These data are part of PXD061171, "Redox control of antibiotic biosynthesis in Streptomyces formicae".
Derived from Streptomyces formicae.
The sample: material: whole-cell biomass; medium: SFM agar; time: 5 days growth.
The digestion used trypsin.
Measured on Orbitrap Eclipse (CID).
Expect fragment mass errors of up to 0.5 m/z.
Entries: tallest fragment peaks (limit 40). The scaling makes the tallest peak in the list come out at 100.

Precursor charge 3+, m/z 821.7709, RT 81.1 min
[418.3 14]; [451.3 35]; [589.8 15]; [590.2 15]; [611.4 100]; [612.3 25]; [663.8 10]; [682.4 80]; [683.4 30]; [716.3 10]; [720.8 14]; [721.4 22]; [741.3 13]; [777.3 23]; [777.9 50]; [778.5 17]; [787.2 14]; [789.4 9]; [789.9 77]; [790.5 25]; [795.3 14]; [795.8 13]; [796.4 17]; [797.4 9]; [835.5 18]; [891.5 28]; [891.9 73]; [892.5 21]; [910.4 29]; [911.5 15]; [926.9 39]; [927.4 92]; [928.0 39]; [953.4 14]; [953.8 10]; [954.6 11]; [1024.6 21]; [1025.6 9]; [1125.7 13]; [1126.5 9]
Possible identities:
  [+304.2071]-LYESGVATAEDIDIAC[+57.0215]K[+304.2071]: near certain, 99%
PTMs: a TMTpro tag on the N-terminus, carbamidomethylation on C16 and a TMTpro tag on K17; Formula: C95[13C]14H177N21[15N]4O36S; Theoretical neutral mass: 2462.2860 Da; Error: +2.0 ppm; Explained intensity: 59%; Cleavages seen: 10 of 16; Measured neutral mass: 2462.291 Da; Order not fixed by the main ion series: Y2-V6, A9-E10, D11-I12
Labelled peaks: y1 (451.3), y2 (611.4), y4 (795.3), y5 (910.4), b1 (418.3), b6 (953.4), b7 (1024.6), b8 (1125.7), b10 2+ (663.8), b12 2+ (777.9), b14 2+ (891.9), b15 2+ (927.4), y12-H2O 2+ (796.4), b9-H2O 2+ (589.8), y3 or a3 (682.4), b11 2+ or y10 2+ (720.8), y2 isotope (612.3), y5 isotope (911.5), b7 isotope (1025.6)